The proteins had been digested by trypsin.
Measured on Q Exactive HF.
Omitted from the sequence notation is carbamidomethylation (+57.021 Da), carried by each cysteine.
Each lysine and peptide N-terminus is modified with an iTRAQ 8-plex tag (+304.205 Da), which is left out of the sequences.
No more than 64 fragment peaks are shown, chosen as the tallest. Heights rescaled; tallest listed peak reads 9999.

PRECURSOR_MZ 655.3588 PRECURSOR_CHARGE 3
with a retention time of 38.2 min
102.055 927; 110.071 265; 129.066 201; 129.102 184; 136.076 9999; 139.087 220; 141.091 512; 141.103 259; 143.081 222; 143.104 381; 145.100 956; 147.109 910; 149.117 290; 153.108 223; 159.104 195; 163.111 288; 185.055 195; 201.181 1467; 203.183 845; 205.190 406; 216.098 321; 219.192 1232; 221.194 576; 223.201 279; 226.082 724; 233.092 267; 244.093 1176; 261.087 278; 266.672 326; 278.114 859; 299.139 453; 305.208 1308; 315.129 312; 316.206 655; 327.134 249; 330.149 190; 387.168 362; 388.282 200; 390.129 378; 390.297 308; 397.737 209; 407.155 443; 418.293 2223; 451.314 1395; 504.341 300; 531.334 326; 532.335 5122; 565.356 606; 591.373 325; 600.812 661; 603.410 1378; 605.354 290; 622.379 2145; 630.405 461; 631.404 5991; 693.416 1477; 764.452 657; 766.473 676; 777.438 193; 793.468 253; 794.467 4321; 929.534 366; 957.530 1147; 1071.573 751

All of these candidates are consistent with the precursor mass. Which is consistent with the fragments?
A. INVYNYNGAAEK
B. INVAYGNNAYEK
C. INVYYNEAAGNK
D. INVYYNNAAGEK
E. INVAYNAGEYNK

Chosen: C (INVYYNEAAGNK).

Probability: 0.99
Peak labels: immonium Y = 136.076, b3 = 631.404, b2 = 532.335, b4 = 794.467, b1 = 418.293, y3 = 622.379, y4 = 693.416, y1 = 451.314, a3 = 603.410, whole tag = 305.208, NE internal = 244.093, b5 = 957.530, immonium E = 102.055, YN internal = 278.114, b6 = 1071.573, NE-H2O internal = 226.082, a4 = 766.473, y5 = 764.452, y2 = 565.356, YY-CO internal = 299.139, YNE internal = 407.155, a5 = 929.534, NE-CO internal = 216.098, NEA internal = 315.129, a1 = 390.297, a2 = 504.341, y3-NH3 = 605.354, YY internal = 327.134, AA internal = 143.081, AG internal = 129.066, b4-NH3 = 777.438